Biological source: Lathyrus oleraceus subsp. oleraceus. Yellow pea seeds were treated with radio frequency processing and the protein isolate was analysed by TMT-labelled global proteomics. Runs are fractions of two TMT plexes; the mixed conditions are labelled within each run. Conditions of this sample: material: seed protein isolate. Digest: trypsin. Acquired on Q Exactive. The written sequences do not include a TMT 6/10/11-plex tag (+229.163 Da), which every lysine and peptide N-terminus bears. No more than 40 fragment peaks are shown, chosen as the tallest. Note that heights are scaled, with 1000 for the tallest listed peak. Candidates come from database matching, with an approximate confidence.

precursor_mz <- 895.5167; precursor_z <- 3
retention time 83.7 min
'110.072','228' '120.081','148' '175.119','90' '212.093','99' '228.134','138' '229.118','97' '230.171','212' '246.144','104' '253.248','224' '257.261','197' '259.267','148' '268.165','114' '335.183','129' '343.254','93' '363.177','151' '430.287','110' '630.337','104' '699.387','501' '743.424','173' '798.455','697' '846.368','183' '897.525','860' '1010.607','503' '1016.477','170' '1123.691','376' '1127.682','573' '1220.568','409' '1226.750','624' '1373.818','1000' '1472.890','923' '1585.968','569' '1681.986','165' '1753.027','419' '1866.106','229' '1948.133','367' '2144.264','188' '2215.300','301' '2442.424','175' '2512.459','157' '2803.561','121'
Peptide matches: {"LSPGDVVIIPAGHPVAITASSNLNL": 0.99}
Modifications: only the fixed ones
Molecular formula: C118[13C]4H203N30[15N]O36
Theoretical neutral mass: 2683.5112 Da
Matched intensity: 41%
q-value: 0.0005
Observed mass: 2683.528 Da
Residues the ladder does not order: P3-D5, P10-V15, T18-L23, N24-L25
Interpreted peaks:
110.072  imm. H
228.134  y2-H2O
229.118  y2-NH3
230.171  whole tag
246.144  y2
268.165  internal-PVA
343.254  b1
363.177  internal-PAGH
430.287  b2
699.387  b5
798.455  b6
897.525  b7
1010.607  b8
1123.691  b9
1681.986  b15
1753.027  b16
1866.106  b17